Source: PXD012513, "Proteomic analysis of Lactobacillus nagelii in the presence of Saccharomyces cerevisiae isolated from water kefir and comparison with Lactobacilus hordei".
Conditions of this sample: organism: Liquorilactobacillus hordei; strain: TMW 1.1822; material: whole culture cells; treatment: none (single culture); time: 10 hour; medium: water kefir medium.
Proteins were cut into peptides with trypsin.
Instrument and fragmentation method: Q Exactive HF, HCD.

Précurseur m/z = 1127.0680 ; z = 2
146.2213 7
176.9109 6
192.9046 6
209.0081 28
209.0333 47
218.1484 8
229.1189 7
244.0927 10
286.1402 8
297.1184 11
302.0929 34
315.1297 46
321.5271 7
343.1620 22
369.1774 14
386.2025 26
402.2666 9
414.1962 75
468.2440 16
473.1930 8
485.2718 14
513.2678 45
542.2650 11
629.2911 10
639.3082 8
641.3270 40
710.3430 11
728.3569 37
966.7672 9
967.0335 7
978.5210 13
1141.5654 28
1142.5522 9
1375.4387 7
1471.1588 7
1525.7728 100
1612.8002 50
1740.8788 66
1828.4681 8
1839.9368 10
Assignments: y2 = 218.1484, y4 = 402.2666, y10 = 978.5210, y11 = 1141.5654, y15 = 1525.7728, y16 = 1612.8002, y18 = 1740.8788, y19 = 1839.9368, b4 = 315.1297, b5 = 414.1962, b6 = 513.2678, b8 = 641.3270, b9 = 728.3569, b4-H2O = 297.1184, b9-H2O = 710.3430, a5 = 386.2025, a6 = 485.2718, internal EV = 229.1189, internal GGE = 244.0927, internal GEV = 286.1402, internal GGEV = 343.1620
Peptide call: AGGEVVGASPSSLYTTASSEAIAK
Conf.: 90%
Mass error: +1.9 ppm
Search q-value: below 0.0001
Organism: Liquorilactobacillus hordei
Neutral mass: 2252.121 Da